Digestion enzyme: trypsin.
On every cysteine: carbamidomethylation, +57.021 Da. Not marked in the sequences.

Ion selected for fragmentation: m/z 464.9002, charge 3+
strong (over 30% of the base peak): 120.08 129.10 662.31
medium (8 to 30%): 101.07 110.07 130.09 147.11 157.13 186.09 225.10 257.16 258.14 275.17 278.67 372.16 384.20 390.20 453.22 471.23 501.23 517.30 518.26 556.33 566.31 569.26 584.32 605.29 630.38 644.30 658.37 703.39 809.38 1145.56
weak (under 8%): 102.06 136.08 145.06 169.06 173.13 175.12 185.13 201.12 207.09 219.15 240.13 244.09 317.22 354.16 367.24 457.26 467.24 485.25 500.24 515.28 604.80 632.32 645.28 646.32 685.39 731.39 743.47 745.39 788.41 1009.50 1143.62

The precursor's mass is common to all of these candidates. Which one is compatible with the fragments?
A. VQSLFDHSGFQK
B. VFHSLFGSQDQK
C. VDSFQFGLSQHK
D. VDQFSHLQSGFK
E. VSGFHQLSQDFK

Option: B; peptide: VFHSLFGSQDQK. b and y ions with a match: 3 for A, 13 for B, 1 for C, 1 for D and 1 for E.

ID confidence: 0.99
Ion assignments:
y_1	147.11
y_2	275.17
y_3	390.20
y_4	518.26
y_5	605.29
y_6	662.31
y_7	809.38
y_9	1009.50
b_3	384.20
b_4	471.23
b_5	584.32
b_6	731.39
b_7	788.41
y_1-H2O	129.10
y_1-NH3	130.09
y_2-H2O	257.16
y_2-NH3	258.14
y_4-H2O	500.24
y_4-NH3	501.23
y_6-H2O	644.30
y_6-NH3	645.28
b_4-H2O	453.22
b_5-H2O	566.31
a_2	219.15
a_5	556.33
a_6	703.39
int GS	145.06
int SL-CO	173.13
int SL	201.12
int HS-H2O	207.09
int HS	225.10
int QD	244.09
int FHSL	485.25
imm Q	101.07
imm H	110.07
imm F	120.08